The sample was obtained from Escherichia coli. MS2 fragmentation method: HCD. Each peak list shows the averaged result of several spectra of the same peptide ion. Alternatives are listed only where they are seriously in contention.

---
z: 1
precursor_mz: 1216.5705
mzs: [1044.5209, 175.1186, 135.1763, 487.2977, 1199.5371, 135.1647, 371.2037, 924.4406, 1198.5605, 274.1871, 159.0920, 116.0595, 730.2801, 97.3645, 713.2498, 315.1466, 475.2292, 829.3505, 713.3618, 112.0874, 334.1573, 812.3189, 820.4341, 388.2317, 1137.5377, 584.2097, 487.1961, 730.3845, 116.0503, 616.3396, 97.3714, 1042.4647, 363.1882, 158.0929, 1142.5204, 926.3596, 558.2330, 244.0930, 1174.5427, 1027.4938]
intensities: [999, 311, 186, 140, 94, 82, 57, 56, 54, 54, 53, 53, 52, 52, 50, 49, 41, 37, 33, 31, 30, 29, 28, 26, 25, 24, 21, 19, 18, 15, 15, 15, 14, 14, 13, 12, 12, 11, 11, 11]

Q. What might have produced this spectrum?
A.
* GDWQNEVNVR - secure, 99%

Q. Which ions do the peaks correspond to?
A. 112.0874 (imm. R-NH3), 159.0920 (imm. W), 175.1186 (y1), 244.0930 (NE internal), 274.1871 (y2), 315.1466 (WQ internal), 388.2317 (y3), 487.1961 (b4), 487.2977 (y4), 558.2330 (WQNE internal), 584.2097 (b5-NH3), 616.3396 (y5), 713.2498 (b6-NH3), 713.3618 (y6-NH3), 730.2801 (b6), 730.3845 (y6), 812.3189 (b7-NH3), 829.3505 (b7), 926.3596 (b8-NH3), 1027.4938 (y8-NH3), 1042.4647 (b9), 1044.5209 (y8), 1142.5204 (y9-NH3), 1198.5605 (p-H2O), 1199.5371 (p-NH3)

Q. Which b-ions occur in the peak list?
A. b4, b6, b7 and b9.

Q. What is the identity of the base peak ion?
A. m/z 1044.5209 is assigned as y8, that is, the last 8 residues (WQNEVNVR), charge 1+.

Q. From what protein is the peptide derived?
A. Formate acetyltransferase 1 (pflB, P09373), residues 18 to 27.

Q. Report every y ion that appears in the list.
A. y1, y2, y3, y4, y5, y6 and y8.